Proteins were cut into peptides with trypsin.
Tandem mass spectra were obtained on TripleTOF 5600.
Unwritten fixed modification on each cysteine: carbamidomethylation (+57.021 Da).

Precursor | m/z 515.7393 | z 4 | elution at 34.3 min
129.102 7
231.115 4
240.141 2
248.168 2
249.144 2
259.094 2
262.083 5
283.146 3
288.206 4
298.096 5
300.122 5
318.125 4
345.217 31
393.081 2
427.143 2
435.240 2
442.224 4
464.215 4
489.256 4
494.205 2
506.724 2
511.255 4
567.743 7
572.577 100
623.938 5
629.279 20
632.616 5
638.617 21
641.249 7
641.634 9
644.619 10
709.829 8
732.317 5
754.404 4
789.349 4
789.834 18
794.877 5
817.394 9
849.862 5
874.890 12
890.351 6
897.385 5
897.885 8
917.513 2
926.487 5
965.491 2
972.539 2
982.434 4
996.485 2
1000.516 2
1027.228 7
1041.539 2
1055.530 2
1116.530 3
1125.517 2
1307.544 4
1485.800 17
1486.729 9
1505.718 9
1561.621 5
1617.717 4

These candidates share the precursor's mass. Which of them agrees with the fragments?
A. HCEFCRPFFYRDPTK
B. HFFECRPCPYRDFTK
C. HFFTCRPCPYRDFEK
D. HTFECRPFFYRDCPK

It's A: HCEFCRPFFYRDPTK.

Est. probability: 0.99
Assigned peaks:
345.217 y3 +PTK
926.487 y7
1486.729 y11
817.394 y12++ +F
641.634 y14+++ +CE
298.096 b2 +HC
427.143 b3 +E
890.351 b6 +FCR
494.205 b7++ +P
567.743 b8++ +F
572.577 b12+++
638.617 b14+++ +PT
129.102 y1-H2O
442.224 y4-H2O
1055.530 y8-H2O
849.862 b12-NH3++
897.885 b13-H2O++
464.215 internal-FCR